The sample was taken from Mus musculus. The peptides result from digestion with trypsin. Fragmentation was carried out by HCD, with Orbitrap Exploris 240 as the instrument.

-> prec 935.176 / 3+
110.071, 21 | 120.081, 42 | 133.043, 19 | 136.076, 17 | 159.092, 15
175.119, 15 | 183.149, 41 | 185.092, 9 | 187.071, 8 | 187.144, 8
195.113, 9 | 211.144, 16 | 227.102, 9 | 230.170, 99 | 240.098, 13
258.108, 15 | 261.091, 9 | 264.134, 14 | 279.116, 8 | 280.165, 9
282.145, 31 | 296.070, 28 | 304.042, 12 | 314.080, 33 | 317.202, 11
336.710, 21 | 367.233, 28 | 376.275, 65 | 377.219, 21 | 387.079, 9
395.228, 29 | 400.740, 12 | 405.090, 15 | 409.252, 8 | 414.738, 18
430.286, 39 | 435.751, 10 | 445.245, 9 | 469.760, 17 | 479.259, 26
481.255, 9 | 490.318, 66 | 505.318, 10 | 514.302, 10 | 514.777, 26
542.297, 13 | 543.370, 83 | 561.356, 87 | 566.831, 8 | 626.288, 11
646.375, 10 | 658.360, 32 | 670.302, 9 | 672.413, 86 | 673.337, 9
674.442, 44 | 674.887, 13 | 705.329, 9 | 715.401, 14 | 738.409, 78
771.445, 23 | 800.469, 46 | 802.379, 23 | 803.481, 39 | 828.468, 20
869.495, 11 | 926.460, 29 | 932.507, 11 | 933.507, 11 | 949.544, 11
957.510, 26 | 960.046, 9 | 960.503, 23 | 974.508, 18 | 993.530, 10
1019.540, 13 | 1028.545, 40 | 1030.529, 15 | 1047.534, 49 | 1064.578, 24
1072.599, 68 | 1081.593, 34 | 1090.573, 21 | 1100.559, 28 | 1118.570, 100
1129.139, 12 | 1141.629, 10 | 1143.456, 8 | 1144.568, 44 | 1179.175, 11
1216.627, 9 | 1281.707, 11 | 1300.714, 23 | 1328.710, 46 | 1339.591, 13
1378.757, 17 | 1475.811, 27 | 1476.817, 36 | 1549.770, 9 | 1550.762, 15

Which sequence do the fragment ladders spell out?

Precursor at m/z 935.176 and 3+, hence neutral mass 2802.506 Da.

y series, reading in from the C-terminus, initial value water plus a proton (19.018):
y1 376.275: +357.257 = K(+229.16)
y2 490.318: +114.043 = N
y3 561.356: +71.038 = A
y4 674.442: +113.086 = L/I
y5 803.481: +129.039 = E
y7 1081.593: +278.112 = maybe F + M; order not shown
y9 1281.707: +200.114 = maybe L/I + S, or T + V; order not shown
y10 1378.757: +97.050 = P
y11 1475.811: +97.054 = P
Interval from the last y ion to the full peptide (MH+): 1327.70 = unidentified residues

b ions in order from the N-terminus, measured from a proton (1.007):
b1 317.202: +316.195 = S with the terminal +229.16
b2 430.286: +113.084 = L/I
b3 543.370: +113.084 = L/I
b4 672.413: +129.043 = E
b5 800.469: +128.056 = Q
b6 960.503: +160.034 = C(+57.02)
b7 1047.534: +87.031 = S
b8 1118.570: +71.036 = A
b10 1328.710: +210.140 = maybe L/I + P; order not shown

Reading, N- to C-terminus: [+229.1629]-SLLEQC[+57.0215]SA<gap 210.140>PP<gap 200.114><gap 278.112>ELANK[+229.1629] (unresolved stretches are given as masses). Each L may be isoleucine.

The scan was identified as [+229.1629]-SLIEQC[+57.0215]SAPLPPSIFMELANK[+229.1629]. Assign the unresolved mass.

Gap 210.140 -> PL (210.137)
Gap 200.114 -> SI (200.116)
Gap 278.112 -> FM (278.109)
Calculated mass 2802.507 Da; observed 2802.506 Da.

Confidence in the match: 99%
Fragment annotation: 120.081 [imm F], 133.043 [imm C(cam)], 183.149 [PL-CO internal], 185.092 [PS internal], 195.113 [PP internal], 211.144 [PL internal], 230.170 [intact tag], 240.098 [EQ-H2O internal], 258.108 [EQ internal], 261.091 [ME internal], 264.134 [PPS-H2O internal], 279.116 [FM internal], 282.145 [PPS internal], 317.202 [b1], 376.275 [y1], 395.228 [LPPS internal], 430.286 [b2], 445.245 [PSIF internal], 490.318 [y2], 542.297 [PPSIF internal], 543.370 [b3], 561.356 [y3], 672.413 [b4], 673.337 [PPSIFM internal], 674.442 [y4], 705.329 [PSIFME internal], 738.409 [y11^2], 800.469 [b5], 803.481 [y5], 932.507 [a6], 933.507 [a6 iso1], 960.503 [b6], 993.530 [y16-H2O^2], 1019.540 [a7], 1047.534 [b7], 1081.593 [y7], 1090.573 [a8], 1100.559 [b8-H2O], 1118.570 [b8], 1281.707 [y9], 1300.714 [a10], 1328.710 [b10], 1378.757 [y10], 1475.811 [y11], 1476.817 [y11 iso1]